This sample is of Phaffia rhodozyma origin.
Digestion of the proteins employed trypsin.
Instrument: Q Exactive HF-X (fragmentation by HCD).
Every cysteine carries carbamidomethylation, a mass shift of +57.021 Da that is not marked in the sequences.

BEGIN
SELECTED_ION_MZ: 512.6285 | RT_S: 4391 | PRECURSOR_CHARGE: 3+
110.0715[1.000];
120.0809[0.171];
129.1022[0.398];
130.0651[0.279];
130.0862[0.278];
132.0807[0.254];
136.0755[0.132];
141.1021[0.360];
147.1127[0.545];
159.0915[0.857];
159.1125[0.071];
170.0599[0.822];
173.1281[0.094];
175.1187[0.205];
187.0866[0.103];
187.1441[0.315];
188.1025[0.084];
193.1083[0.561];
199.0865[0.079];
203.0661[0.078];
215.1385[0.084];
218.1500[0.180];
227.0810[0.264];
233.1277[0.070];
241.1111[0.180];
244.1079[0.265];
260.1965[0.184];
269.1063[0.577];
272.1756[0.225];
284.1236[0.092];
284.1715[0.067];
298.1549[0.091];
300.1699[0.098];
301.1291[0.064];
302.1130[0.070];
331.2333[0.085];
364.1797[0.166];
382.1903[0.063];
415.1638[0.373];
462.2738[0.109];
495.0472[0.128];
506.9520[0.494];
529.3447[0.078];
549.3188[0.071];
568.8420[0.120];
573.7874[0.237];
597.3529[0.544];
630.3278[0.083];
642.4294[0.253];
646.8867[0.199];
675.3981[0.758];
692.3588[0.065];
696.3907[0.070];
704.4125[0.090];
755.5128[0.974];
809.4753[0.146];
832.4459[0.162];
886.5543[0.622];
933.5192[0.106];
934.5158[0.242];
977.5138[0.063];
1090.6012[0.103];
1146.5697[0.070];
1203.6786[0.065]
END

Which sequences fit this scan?
WGVGPVRPEQGLLK 0.99

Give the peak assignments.
y1 147.1127, y2 260.1965, y3^2 187.1441, y10^2 568.8420, y11^2 597.3529, y12^2 646.8867, y13^2 675.3981, b2 244.1079, y1-18 129.1022, y1-17 130.0862, b4-18 382.1903, b8-17 832.4459, b11-17 1146.5697, b11-17^2 573.7874, b12-17^2 630.3278, precursor-17^3 506.9520, imm W 159.0915

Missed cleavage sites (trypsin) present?
No missed cleavages.

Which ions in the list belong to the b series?
b2.